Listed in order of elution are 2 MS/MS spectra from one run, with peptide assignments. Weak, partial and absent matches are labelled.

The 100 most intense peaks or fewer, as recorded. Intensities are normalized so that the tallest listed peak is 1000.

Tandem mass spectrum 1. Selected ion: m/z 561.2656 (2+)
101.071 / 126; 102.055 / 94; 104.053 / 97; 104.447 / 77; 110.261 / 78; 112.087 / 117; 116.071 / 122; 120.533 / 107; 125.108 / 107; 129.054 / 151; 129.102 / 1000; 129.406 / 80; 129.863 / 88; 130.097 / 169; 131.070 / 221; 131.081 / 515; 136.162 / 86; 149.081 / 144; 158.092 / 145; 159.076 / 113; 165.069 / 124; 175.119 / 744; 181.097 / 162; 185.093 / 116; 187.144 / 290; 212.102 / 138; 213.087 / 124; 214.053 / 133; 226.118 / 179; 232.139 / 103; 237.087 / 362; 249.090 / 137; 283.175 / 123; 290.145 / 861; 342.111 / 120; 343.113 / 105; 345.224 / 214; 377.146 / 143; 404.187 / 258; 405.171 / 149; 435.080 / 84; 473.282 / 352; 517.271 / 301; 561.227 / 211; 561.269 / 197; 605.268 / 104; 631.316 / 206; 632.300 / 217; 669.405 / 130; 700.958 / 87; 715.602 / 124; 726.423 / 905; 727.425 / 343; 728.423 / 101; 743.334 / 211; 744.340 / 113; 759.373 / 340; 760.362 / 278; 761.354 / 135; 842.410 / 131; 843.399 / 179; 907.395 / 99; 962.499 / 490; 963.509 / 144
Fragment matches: 101.071 = immonium Q | 104.053 = immonium M | 112.087 = immonium R-NH3 | 158.092 = y1-NH3 | 175.119 = y1 | 187.144 = a2 | 290.145 = y2 | 377.146 = int TM[Oxidation]Q | 404.187 = y3 | 517.271 = y4 | 561.269 = prec^2 | 605.268 = b5 | 632.300 = y5 | 743.334 = y6-NH3 | 744.340 = y6-NH3 13C | 760.362 = y6 | 843.399 = y7-CH4SO | 907.395 = y7
Proposed sequence: ITM[Oxidation]QN[Deamidated]LNDR
Probability correct: 0.45
Competing matches: LTM[Oxidation]QN[Deamidated]LNDR [0.45]; ITM[Oxidation]QNLN[Deamidated]DR [0.05]; ITM[Oxidation]Q[Deamidated]NLNDR [0.05]
Precursor neutral mass: 1120.517 Da

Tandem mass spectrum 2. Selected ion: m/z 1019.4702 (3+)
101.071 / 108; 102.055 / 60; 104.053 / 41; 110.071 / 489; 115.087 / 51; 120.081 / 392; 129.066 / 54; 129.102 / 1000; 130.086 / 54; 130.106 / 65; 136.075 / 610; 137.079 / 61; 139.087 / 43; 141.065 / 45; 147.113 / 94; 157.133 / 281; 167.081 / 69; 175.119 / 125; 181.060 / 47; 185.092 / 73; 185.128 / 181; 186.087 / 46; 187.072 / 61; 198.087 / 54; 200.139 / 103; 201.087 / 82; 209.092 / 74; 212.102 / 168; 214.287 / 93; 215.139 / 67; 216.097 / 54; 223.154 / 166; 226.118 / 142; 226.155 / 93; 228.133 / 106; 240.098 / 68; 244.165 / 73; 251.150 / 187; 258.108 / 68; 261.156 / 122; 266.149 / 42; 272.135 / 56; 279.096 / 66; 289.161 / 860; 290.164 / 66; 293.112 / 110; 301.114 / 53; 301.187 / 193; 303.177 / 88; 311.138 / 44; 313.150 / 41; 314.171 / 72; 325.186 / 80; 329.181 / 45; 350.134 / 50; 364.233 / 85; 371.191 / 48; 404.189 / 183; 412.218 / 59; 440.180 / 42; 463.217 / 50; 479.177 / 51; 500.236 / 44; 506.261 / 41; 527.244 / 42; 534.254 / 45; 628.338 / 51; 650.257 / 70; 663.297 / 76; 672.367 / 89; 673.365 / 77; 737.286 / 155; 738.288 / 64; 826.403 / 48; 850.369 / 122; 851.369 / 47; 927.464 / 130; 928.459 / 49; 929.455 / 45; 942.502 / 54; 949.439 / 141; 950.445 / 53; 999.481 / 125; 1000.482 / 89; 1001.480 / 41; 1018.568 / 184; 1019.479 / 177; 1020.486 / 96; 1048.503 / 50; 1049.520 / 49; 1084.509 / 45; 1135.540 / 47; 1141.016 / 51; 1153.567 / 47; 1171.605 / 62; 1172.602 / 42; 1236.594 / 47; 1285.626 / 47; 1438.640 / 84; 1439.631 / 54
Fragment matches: 101.071 = immonium Q | 102.055 = immonium E | 104.053 = immonium M | 110.071 = immonium H | 136.075 = immonium Y | 137.079 = immonium Y 13C | 157.133 = a2 | 175.119 = y1 | 185.128 = b2 | 272.135 = y2-NH3 | 289.161 = y2 | 290.164 = y2 13C | 314.171 = int AEL | 329.181 = int LSQ | 350.134 = int YDA | 404.189 = y3 | 463.217 = b4 | 479.177 = int YDAE | 506.261 = a5 | 534.254 = b5 | 650.257 = y5 | 663.297 = b6 | 737.286 = y6 | 738.288 = y6 13C | 850.369 = y7 | 851.369 = y7 13C | 949.439 = y8 | 950.445 = y8 13C | 1048.503 = y9 | 1135.540 = y10 | 1236.594 = y11 | 1438.640 = y13 | 1439.631 = y13 13C
Proposed sequence: ALYDAELSQM[Oxidation]QTHISDTSVVLSMDN[Deamidated]NR picked at isotope +1
Probability correct: 0.55
Competing matches: ALYDAELSQM[Oxidation]Q[Deamidated]THISDTSVVLSMDN[Deamidated]NR [0.15]; ALYDAELSQ[Deamidated]M[Oxidation]QTHISDTSVVLSMDN[Deamidated]NR [0.15]
Precursor neutral mass: 3055.389 Da (M+1 peak)

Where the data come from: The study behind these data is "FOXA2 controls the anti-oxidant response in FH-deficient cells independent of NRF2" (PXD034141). Sample species: Mus musculus. Sample details: strain: Fh1fl/fl cell line; material: cells; genotype: wild type (Fh1 floxed); time: 48 hours culture; extract: RIME immunoprecipitation, on-bead tryptic digest. Digested with trypsin. Fragmentation by HCD; spectra measured on Q Exactive HF.